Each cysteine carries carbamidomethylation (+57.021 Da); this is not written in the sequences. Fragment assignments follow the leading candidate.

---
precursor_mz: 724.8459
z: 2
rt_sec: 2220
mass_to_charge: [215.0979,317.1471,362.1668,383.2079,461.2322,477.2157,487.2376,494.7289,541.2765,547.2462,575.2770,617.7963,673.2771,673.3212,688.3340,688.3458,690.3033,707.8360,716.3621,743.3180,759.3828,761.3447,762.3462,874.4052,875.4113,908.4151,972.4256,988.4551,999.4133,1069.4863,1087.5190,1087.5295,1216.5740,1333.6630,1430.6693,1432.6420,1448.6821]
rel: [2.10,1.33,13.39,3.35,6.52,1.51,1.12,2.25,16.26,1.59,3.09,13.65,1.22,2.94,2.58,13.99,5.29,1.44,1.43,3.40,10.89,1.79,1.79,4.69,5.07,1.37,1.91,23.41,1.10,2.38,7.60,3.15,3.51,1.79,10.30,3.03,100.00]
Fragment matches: 383.21 -> y3, 541.28 -> y5, 688.35 -> y6, 759.38 -> y7, 874.41 -> y8, 988.46 -> y9, 494.73 -> y9++, 1087.53 -> y10, 617.80 -> y11++, 1333.66 -> y12, 215.10 -> b2, 362.17 -> b3, 461.23 -> b4, 575.28 -> b5, 690.30 -> b6, 761.34 -> b7, 908.42 -> b8, 1069.49 -> y10-H2O, 1216.57 -> y11-H2O, 673.28 -> b6-NH3, 743.32 -> b7-H2O, 1448.68 -> precursor, 875.41 -> y8 M+1
Leading candidate: DVFVNDAFGTAHR
Certainty: 0.99
Also possible: none
Modifications: none; Theoretical neutral mass: 1447.6844 Da; Cleavages seen: 9 of 12; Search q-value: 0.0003; Measured neutral mass: 1447.677 Da; Termini: one end was not made by the enzyme; Order taken from the database: G9-T10, A11-R13

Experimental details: The peptides result from digestion with trypsin.